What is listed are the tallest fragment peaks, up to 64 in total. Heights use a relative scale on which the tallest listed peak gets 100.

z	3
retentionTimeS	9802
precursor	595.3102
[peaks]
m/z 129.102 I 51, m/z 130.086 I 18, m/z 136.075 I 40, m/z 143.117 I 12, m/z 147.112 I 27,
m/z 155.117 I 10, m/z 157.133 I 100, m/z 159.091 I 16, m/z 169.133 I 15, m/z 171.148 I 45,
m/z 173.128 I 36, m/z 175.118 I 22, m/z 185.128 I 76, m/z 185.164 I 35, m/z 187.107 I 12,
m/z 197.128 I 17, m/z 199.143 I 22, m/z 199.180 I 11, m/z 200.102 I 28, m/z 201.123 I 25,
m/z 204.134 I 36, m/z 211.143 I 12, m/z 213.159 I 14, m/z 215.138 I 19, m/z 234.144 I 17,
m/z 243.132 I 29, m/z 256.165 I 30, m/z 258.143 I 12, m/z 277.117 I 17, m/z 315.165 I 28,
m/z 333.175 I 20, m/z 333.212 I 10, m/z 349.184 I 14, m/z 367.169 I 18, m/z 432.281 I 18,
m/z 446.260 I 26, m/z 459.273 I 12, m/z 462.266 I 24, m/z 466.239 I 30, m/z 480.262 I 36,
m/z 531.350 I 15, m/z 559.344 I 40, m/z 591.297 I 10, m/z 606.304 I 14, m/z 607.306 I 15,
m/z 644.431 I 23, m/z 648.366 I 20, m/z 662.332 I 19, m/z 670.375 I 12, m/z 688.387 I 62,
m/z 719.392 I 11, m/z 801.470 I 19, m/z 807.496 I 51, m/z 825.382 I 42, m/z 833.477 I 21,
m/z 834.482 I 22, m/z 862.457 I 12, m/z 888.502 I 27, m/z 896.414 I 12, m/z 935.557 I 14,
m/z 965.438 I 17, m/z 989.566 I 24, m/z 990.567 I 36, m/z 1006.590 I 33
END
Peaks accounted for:
y6: 688.387
y1-H2O: 129.102
b9: 825.382
y5: 559.344
y2: 204.134
b4: 466.239
y3-H2O: 315.165
y1: 147.112
y8: 888.502
y4: 446.260
y3: 333.175
y7: 801.470
y1-NH3: 130.086
b3: 367.169
b11-H2O: 965.438
y2-NH3: 187.107
b10: 896.414
y6-H2O: 670.375
Match: [+43.0058]-VSHVSTGGGASLELLEGK
Match probability: 99%
Matched intensity: 31%
Backbone bonds with an ion: 11 of 17

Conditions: The biological material was derived from Homo sapiens. Conditions of this sample: material: glioblastoma cell line cells. Peptide fragmentation: HCD.